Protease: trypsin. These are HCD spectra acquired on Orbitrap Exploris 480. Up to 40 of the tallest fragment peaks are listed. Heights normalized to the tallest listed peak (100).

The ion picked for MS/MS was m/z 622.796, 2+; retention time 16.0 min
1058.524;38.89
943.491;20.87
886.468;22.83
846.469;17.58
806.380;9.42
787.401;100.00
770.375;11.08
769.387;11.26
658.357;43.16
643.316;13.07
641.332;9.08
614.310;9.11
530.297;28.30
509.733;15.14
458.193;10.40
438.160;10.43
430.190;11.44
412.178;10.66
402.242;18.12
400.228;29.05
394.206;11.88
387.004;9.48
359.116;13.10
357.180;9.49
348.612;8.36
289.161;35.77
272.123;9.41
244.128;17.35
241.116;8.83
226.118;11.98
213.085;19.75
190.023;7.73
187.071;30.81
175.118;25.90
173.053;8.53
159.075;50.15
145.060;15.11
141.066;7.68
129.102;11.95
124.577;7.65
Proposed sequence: DAN(+0.98)GVEQQINR
Confidence in the match: very strong, 99%
Other contenders: none in contention
Modified residues: deamidation on N3; Formula: C49H81N17O21; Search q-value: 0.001; Measured neutral mass: 1243.577 Da; Residues whose order the peaks leave open: D1-A2
Explained peaks: int. N(+0.98)G-CO at 145.060; a2 at 159.075; int. N(+0.98)G at 173.053; y1 at 175.118; b2 at 187.071; int. N(+0.98)GV at 272.123; y2 at 289.161; b4 at 359.116; y6 2+ at 394.206; y3 at 402.242; a5 at 430.190; b5 at 458.193; y4 at 530.297; y5-NH3 at 641.332; y5 at 658.357; y6-H2O at 769.387; y6-NH3 at 770.375; y6 at 787.401; y7 at 886.468; y8 at 943.491; y9 at 1058.524